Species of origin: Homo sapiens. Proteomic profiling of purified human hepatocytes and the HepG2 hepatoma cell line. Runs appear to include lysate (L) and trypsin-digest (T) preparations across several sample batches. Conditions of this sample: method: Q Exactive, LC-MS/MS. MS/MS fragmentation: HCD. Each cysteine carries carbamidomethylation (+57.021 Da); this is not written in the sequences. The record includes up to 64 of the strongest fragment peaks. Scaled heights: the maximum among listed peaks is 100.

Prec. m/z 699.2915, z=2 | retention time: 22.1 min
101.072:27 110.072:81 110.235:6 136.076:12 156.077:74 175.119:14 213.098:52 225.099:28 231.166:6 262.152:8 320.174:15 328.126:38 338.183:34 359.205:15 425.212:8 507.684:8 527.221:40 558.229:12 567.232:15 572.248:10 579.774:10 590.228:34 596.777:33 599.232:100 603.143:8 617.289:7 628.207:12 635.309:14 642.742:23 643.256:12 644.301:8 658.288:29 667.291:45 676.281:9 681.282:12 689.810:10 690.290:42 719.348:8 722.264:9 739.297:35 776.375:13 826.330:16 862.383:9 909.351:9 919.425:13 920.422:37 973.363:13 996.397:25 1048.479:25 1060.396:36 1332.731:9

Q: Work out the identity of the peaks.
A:
- y1 +H, 156.077
- y2 +G, 213.098
- y3 +D, 328.126
- y5 +AQ, 527.221
- y7 +PD, 739.297
- y8 +S, 826.330
- y9 +M[Oxidation], 973.363
- y10 +S, 1060.396
- y11^2 +H, 599.232
- y12^2 +S, 642.742
- b3 +LSH, 338.183
- b4 +S, 425.212
- b5 +M[Oxidation], 572.248
- y7-NH3, 722.264
- y10-CH4SO, 996.397
- y11-CH4SO^2, 567.232
- y11-H2O^2, 590.228
- b3-H2O, 320.174
- p-CH4SO^2, 667.291
- p-H2O^2, 690.290
- internal SH, 225.099
- imm Q, 101.072
- imm H, 110.072

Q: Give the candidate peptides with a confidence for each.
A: LSHSM[Oxidation]SPDAQDGH
ID confidence: 99%

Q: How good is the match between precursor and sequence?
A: By calculation the m/z is 699.2911, which means an error of +0.5 ppm.

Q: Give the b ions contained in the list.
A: b3, b4 and b5.

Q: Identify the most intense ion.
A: m/z 599.232 is assigned as y11^2, that is, the last 11 residues (HSMSPDAQDGH), charge 2+.

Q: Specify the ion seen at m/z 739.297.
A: m/z 739.297 is y7: the last 7 residues (PDAQDGH), charge 1+.